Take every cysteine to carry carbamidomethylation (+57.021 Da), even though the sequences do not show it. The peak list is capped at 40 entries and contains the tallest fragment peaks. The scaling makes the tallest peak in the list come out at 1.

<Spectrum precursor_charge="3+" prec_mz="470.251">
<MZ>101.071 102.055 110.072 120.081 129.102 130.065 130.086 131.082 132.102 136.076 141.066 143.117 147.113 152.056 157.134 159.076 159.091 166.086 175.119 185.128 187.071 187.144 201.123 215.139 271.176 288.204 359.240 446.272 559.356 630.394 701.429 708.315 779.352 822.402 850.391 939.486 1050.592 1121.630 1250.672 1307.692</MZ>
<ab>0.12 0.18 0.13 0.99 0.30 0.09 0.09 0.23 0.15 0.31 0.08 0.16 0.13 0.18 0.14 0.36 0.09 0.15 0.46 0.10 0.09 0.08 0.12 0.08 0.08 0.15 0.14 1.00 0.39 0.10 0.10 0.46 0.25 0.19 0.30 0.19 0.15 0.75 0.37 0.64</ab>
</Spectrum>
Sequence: TGEAIVDAALSALR with a sodium ion in place of a proton (+21.982 Da) (unlocalised) (90%)
Source protein: Protein disulfide-isomerase A6 (Pdia6, Q922R8); Position in protein: 119-132; Protein's organism: Mus musculus
Ions assigned: y4 (446.272); y11 (1121.630); y13 (1307.692); y1 (175.119); b7 (708.315); y5 (559.356); y12 (1250.672); b2 (159.076); b9 (850.391); b8 (779.352); a2 (131.082); immonium E (102.055); y10 (1050.592); y2 (288.204); y3 (359.240); int AI-CO (157.134); int LS (201.123); y6 (630.394); y7 (701.429); int AI (185.128); int GE (187.071); y2-NH3 (271.176); b2-H2O (141.066)

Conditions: The sample was sourced from Mus musculus. Sample conditions: strain: NOD; material: pancreatic islets. The sample was digested using trypsin. MS/MS acquired on timsTOF. Fragment peaks have been charge-reduced to 1+ wherever their charge could be determined.